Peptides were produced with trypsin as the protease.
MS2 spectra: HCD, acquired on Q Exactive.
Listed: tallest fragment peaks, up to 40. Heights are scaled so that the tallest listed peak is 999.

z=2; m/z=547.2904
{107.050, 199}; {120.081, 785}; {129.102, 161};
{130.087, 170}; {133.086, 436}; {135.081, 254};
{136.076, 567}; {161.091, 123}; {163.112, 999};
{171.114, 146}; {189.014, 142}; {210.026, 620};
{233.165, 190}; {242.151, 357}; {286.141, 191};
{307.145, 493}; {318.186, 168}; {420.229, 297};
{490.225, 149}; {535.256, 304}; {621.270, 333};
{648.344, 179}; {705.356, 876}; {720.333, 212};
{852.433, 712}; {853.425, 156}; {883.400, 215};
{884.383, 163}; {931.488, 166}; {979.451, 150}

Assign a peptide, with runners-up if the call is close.
* AGLFGIDLC(+57.02)K	0.99

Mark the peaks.
120.081 (Imm-F), 129.102 (y1-H2O), 130.087 (y1-NH3), 171.114 (GL internal), 242.151 (b3), 286.141 (GID internal), 307.145 (y2), 420.229 (y3), 535.256 (y4), 648.344 (y5), 705.356 (y6), 852.433 (y7)

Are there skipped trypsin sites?
Missed cleavages: none.

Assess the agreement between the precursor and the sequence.
Since the calculated m/z is 547.2892, the error works out to +2.3 ppm.